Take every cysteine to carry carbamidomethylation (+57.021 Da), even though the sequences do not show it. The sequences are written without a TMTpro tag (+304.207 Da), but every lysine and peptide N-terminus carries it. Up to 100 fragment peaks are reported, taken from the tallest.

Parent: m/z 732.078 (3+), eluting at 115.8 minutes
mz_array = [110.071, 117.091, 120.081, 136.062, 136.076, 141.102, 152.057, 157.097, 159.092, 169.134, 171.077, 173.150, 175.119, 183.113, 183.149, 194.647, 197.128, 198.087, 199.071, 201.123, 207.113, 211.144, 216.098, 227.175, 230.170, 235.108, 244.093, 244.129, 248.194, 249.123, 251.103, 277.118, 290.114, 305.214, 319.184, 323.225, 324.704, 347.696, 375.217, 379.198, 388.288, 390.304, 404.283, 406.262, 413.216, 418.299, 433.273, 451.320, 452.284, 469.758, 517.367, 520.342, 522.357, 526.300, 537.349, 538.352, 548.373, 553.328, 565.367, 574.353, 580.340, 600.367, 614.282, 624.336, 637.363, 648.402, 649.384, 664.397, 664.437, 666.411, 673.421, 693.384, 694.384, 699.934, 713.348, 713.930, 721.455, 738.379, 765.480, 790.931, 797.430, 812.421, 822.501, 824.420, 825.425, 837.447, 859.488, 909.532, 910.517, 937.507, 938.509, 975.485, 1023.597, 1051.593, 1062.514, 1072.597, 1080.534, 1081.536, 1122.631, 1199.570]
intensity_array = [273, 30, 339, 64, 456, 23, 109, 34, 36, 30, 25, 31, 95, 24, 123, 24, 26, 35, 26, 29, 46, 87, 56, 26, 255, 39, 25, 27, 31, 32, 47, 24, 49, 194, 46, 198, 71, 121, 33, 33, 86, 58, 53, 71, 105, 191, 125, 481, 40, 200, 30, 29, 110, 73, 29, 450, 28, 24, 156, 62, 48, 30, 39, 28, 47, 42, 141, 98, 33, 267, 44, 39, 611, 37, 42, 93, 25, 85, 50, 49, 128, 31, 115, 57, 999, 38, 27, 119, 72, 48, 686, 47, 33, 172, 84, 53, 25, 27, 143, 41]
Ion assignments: 451.320 -> y1, 538.352 -> y2, 666.411 -> y3, 765.480 -> y4, 822.501 -> y5, 909.532 -> y6, 1072.597 -> y7, 433.273 -> b1, 580.340 -> b2, 637.363 -> b3, 694.384 -> b4, 825.425 -> b5, 938.509 -> b6, 1051.593 -> b7, 1122.631 -> b8, 520.342 -> y2-H2O, 648.402 -> y3-H2O, 649.384 -> y3-NH3, 324.704 -> y3-H2O++, 797.430 -> a5, 910.517 -> a6, 1023.597 -> a7, 157.097 -> internal GV, 198.087 -> internal QS-H2O, 207.113 -> internal AY-CO, 216.098 -> internal QS, 227.175 -> internal LL, 235.108 -> internal AY, 244.129 -> internal SGV, 251.103 -> internal YS, 120.081 -> immonium F, 136.076 -> immonium Y, 305.214 -> intact tag
Top hit: QFGGMLLAYSGVQSK, probability 99%
PTMs: only the fixed ones
Molecular formula: C87[13C]14H162N20[15N]4O27S
Bond coverage: 14 of 14
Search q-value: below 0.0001
Species: Homo sapiens
Observed mass: 2193.212 Da
Residues whose order the peaks leave open: none

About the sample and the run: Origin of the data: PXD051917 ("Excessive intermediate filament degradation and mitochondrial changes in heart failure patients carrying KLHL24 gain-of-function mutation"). The sample was prepared from Homo sapiens. Cardiomyocytes were lysed in SDS, reduced, alkylated, digested with trypsin, labelled with TMTpro, pooled and split into 20 high-pH fractions. FFPE heart tissue was digested label-free. Both were run on nanoLC C18 with Orbitrap Exploris 480 DDA. Protein digestion was performed with trypsin. Mass spectrometer: Orbitrap Exploris 480. Fragmentation method: HCD.